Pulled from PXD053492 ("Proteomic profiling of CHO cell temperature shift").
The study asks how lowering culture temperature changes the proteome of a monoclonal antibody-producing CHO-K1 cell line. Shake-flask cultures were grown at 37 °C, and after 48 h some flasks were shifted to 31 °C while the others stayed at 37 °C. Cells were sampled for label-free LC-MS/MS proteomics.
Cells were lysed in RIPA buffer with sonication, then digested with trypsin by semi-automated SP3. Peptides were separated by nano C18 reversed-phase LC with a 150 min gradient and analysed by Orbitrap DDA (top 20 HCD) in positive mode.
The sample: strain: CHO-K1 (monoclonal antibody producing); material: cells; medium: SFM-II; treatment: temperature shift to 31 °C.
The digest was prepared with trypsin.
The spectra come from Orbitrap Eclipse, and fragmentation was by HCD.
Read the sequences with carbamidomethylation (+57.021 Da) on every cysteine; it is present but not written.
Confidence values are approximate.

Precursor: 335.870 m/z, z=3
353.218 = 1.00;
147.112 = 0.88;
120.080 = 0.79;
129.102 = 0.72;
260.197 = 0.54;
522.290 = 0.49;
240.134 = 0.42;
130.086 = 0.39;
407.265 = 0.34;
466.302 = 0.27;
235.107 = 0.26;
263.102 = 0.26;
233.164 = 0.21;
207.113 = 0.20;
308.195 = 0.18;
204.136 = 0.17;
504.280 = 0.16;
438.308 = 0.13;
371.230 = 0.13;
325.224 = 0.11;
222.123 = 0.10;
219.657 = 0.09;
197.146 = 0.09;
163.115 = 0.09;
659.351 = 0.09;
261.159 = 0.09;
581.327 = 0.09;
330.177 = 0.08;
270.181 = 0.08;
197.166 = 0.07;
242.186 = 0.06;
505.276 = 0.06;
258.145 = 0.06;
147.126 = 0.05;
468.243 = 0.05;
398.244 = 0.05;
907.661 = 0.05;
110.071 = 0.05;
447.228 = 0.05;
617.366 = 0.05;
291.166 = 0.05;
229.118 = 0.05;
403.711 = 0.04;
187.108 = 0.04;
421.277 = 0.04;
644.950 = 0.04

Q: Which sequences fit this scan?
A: {"EKLLDFIK": 0.99}

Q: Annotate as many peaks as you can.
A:
imm. F	120.080
y1-H2O	129.102
y1-NH3	130.086
y1	147.112
y3^2+	204.136
LD internal	229.118
FI-CO internal	233.164
DF-CO internal	235.107
b2-H2O	240.134
y2-H2O	242.186
b2	258.145
y2	260.197
FI internal	261.159
DF internal	263.102
b5-H2O^2+	291.166
b3-H2O	353.218
b3	371.230
y3	407.265
b4-H2O	466.302
y4-H2O	504.280
y4	522.290
b5-H2O	581.327
y5-H2O	617.366

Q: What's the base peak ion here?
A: That peak, m/z 353.218, is b3-H2O: the first 3 residues (EKL), charge 1+ after loss of water.

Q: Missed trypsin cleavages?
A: The peptide has 1, after K2.